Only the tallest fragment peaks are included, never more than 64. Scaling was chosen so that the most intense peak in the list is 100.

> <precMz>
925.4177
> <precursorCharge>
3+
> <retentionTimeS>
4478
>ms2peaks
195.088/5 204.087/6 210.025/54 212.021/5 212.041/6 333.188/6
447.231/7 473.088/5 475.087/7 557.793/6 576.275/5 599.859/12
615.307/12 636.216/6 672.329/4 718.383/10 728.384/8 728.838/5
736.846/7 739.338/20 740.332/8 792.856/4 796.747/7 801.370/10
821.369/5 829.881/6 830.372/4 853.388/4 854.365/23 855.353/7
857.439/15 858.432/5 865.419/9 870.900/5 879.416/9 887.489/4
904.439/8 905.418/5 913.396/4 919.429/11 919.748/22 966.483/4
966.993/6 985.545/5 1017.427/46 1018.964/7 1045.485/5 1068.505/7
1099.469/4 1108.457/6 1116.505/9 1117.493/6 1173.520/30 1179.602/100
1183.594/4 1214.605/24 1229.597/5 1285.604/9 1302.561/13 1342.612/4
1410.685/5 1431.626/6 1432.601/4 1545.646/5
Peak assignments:
- 1017.427: y8
- 1173.520: y10
- 854.365: y7
- 919.748: precursor-NH3^3
- 739.338: y6
- 857.439: b7
- 1302.561: y11
- 615.307: b10^2
- 801.370: b13^2
- 1116.505: y9
- 879.416: b15^2
- 447.231: y4
- 736.846: b12^2
- 829.881: b14^2
- 333.188: y3
- 557.793: b9^2
- 576.275: y5
- 1229.597: b10
- 985.545: b8
- 870.900: b15-NH3^2
- 821.369: b14-NH3^2
- 1545.646: y13
- 792.856: b13-NH3^2
- 672.329: b11^2
- 1099.469: y9-NH3
Assignment: LSERLEEKEDNEEGVYDYENTGR
Confidence: 0.99
Elemental formula: C115H176N32O48 | Theoretical neutral mass: 2773.2315 Da | Error: -0.1 ppm | Cleavages seen: 14 of 22 | From protein: Filaggrin (FLG, P20930) | Protein positions: 200-222 | Order not fixed by the main ion series: L1-E7, T21-R23

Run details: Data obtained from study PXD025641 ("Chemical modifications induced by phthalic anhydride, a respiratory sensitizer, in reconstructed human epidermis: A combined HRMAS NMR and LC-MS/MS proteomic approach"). The sample is from Homo sapiens. Sample details: material: reconstructed human epidermis. Proteins were cut into peptides with trypsin. Acquisition was done on Q Exactive HF.